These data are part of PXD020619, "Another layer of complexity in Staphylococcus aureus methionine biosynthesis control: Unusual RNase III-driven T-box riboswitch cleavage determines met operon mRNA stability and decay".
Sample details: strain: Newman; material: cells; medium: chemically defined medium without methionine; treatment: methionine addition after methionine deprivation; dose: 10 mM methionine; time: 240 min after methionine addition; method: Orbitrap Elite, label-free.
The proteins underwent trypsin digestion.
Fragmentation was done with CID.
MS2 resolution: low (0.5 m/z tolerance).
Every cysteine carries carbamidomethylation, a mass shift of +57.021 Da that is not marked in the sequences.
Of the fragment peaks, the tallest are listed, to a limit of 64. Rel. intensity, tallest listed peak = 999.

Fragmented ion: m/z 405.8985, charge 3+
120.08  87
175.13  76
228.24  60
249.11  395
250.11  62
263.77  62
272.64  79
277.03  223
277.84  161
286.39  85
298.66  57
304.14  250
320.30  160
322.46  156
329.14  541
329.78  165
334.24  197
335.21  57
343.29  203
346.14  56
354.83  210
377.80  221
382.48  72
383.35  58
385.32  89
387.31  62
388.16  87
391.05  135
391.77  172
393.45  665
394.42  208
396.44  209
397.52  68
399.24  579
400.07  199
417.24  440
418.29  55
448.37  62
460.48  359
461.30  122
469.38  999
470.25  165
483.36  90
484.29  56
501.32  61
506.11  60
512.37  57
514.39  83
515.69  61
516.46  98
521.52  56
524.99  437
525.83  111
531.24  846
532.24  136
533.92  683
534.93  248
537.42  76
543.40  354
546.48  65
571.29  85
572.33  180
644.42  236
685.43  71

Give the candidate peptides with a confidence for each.
- RKDTALNIER [99%]

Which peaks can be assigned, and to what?
175.13 y1
304.14 y2
417.24 y3
531.24 y4
644.42 y5
501.32 b4
572.33 b5
685.43 b6
343.29 b6²⁺
334.24 b6-H2O²⁺
418.29 y3+i
532.24 y4+i

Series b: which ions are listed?
b4, b5 and b6.

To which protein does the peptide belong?
Uncharacterized protein (NWMN_2558, A0A0H3KFD5), residues 68 to 77.

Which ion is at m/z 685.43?
The signal at m/z 685.43 is annotated b6: the first 6 residues (RKDTAL), charge 1+.